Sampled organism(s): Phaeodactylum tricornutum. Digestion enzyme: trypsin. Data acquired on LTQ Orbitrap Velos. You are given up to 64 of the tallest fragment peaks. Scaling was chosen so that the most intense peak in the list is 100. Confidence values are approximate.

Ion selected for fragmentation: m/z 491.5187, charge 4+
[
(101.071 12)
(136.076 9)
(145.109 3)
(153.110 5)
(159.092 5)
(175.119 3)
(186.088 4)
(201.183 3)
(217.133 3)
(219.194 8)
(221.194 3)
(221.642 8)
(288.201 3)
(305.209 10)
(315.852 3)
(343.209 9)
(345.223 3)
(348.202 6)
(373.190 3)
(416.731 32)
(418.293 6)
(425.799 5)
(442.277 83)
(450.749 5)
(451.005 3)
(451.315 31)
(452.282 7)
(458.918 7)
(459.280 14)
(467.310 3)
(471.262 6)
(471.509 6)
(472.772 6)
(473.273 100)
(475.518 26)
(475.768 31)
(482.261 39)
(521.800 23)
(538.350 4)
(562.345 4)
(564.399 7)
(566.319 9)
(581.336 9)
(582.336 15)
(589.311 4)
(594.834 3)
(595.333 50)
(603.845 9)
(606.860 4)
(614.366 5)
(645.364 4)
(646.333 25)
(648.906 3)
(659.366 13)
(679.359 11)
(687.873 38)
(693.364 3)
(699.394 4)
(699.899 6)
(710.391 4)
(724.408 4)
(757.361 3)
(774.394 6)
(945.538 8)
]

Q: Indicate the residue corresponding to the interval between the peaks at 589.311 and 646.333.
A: The spacing comes out at 57.022. That corresponds to glycine (G), residue mass 57.021.

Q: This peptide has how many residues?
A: The peptide has 14 residues.

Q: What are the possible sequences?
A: (itraq8)-NREQLPFQGM(ox)PARV
Est. probability: 0.99
Other candidates: none in contention

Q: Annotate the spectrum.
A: 345.223: y3 +ARV, 442.277: y4 +P, 221.642: y4^2, 589.311: y5 +M(ox), 646.333: y6 +G, 774.394: y7 +Q, 416.731: b4^2, 945.538: b5 +L, 473.273: b5^2, 521.800: b6^2 +P, 595.333: b7^2 +F, 659.366: b8^2 +Q, 687.873: b9^2 +G, 582.336: y6-CH4SO, 710.391: y7-CH4SO, 757.361: y7-NH3, 679.359: b9-NH3^2, 475.518: parent-CH4SO^4, 186.088: internal QG, 101.071: imm(Q), 305.209: whole tag, 475.768: parent-CH4SO^4+i